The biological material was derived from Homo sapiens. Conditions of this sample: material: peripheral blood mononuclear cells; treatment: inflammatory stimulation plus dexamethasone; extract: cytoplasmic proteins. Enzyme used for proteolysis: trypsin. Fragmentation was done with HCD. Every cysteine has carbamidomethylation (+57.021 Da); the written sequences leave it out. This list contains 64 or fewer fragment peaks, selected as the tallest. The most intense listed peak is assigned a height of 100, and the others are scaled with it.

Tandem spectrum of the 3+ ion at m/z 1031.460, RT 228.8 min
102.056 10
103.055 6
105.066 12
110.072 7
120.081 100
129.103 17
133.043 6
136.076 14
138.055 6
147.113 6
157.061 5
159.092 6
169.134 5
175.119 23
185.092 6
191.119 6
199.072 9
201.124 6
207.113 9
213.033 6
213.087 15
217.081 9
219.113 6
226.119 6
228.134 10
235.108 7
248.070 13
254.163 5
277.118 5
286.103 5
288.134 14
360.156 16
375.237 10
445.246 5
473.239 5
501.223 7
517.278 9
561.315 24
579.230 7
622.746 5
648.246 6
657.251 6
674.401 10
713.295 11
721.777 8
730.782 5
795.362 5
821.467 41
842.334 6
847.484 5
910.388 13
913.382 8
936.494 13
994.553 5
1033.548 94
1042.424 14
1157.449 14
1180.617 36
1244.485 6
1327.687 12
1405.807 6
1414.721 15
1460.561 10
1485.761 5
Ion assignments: [(120.081, "imm(F)"), (1033.548, "y8"), (821.467, "y6"), (1180.617, "y9"), (561.315, "y4"), (175.119, "y1"), (360.156, "internal FPD"), (213.087, "internal PD"), (1414.721, "y11"), (288.134, "internal WT"), (1157.449, "b10"), (1042.424, "b9"), (248.070, "b2"), (936.494, "y7"), (1327.687, "y10"), (713.295, "b6"), (1460.561, "b13"), (375.237, "y3"), (102.056, "imm(E)"), (674.401, "y5"), (517.278, "y8++"), (207.113, "internal SF-CO"), (199.072, "internal SE-H2O"), (217.081, "internal SE"), (913.382, "b8"), (721.777, "b13-H2O++"), (579.230, "b10++"), (235.108, "internal SF"), (501.223, "b4"), (185.092, "internal PD-CO"), (1244.485, "b11"), (219.113, "internal FA"), (159.092, "imm(W)"), (201.124, "internal TV"), (657.251, "b12-H2O++"), (133.043, "imm(C(cam))"), (191.119, "internal FA-CO"), (473.239, "internal PDFI"), (1485.761, "y12"), (277.118, "internal EF"), (622.746, "b11++"), (730.782, "b13++"), (254.163, "internal PR")]
Best hit: SCPRPDEAEDSSEFASFFPDFIWTVR - firm, 99%
Modifications: only the fixed ones; Elemental formula: C139H194N34O45S; Backbone bonds with an ion: 19 of 25; From protein: Guanylate-binding protein 4 (GBP4, Q96PP9); Location: 171-196